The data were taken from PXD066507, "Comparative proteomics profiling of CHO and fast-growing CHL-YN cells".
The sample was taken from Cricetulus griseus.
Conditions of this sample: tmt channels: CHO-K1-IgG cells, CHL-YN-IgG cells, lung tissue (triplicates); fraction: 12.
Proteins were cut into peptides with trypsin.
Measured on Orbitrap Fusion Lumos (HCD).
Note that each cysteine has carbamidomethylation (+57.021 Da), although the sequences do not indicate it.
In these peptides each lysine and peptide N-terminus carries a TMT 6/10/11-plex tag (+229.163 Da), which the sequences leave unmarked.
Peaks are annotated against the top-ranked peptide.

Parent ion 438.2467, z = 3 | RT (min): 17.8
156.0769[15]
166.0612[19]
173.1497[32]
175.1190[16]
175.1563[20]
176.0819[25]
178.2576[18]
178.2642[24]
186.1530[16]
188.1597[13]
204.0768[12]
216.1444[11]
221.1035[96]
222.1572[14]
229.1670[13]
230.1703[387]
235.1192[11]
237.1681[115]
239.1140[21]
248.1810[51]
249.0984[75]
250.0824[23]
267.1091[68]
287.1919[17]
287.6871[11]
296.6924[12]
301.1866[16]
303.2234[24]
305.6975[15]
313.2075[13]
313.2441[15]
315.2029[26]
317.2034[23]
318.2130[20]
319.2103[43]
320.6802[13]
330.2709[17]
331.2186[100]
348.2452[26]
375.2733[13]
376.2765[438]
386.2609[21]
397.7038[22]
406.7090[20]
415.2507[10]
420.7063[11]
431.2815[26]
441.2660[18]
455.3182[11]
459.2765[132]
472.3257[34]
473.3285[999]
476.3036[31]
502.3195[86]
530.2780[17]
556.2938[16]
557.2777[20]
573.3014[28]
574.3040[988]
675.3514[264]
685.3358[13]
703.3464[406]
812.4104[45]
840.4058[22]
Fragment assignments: 230.17 cleaved tag; 235.12 internal HP; 237.17 y2 2+; 239.11 internal EH-CO; 249.10 internal EH-H2O; 267.11 internal EH; 303.22 a1; 305.70 y3 2+; 331.22 b1; 376.28 y1; 420.71 b5 2+; 431.28 a2; 441.27 b2-H2O; 455.32 y2-H2O; 459.28 b2; 473.33 y2; 556.29 b3-H2O; 557.28 b3-NH3; 574.30 b3; 675.35 a4; 685.34 b4-H2O; 703.35 b4; 812.41 a5; 840.41 b5
Hits: {"TQDEHPK": 0.99}
PTMs: only the fixed ones
Precursor mass error: -0.4 ppm
Bond coverage: 6 of 6
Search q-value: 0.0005
Measured neutral mass: 1311.718 Da
Order not fixed by the main ion series: none